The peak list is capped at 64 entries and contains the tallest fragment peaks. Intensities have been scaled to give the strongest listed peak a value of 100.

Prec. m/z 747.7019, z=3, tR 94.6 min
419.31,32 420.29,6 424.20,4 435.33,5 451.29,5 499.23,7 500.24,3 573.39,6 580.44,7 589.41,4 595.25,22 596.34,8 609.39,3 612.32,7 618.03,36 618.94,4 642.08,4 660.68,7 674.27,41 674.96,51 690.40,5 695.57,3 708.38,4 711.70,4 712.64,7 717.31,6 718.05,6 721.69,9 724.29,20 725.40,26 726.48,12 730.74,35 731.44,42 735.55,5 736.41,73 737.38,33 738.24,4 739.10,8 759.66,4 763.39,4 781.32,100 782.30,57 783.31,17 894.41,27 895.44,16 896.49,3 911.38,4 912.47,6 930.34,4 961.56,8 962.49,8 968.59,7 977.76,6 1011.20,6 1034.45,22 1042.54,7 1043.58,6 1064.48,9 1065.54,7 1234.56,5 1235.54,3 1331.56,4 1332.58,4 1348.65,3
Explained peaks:
mz,ion
781.32,y_6
736.41,b_4
782.30,y_6 iso1
674.27,b_10²⁺
618.03,b_9²⁺
730.74,b_11²⁺
737.38,b_4 iso1
419.31,b_1
894.41,y_7
1034.45,b_16²⁺
595.25,y_4
724.29,y_5
895.44,y_7 iso1
1064.48,y_9
596.34,y_4 iso1
961.56,b_6
1065.54,y_9 iso1
499.23,b_2-NH3
420.29,b_1 iso1
573.39,b_3
435.33,y_3
1234.56,b_9
708.38,a_4
763.39,y_6-H2O
1235.54,b_9 iso1
Peptide call: [TMTpro]-NPGYPQSEGLLGEC[Carbamidomethyl]M[Oxidation]IR
Confidence: 99%
Modifications: a TMTpro tag on the N-terminus, carbamidomethylation on C14 and oxidation on M15 | Backbone bonds with an ion: 12 of 16 | Residues whose order the peaks leave open: P2-G3, P5-Q6, S7-E8, M15-I16

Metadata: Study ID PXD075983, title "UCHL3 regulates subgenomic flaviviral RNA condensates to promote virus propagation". Material from Homo sapiens was analysed. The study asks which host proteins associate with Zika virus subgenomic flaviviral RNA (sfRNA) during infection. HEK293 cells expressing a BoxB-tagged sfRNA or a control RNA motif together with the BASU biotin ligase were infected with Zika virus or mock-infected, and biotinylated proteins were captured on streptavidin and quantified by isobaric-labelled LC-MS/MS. The sample: strain: HEK293; material: streptavidin pulldown of cell lysate; extract: biotinylated proteins (BASU proximity labelling, streptavidin enrichment); mixed conditions: ZIKV sfRNA-BoxB or control RNA motif, Zika virus or mock infection. The peptides result from digestion with trypsin. Precursors were fragmented using CID; instrument: Q Exactive HF. Fragment masses are of low resolution, good to about 0.5 m/z.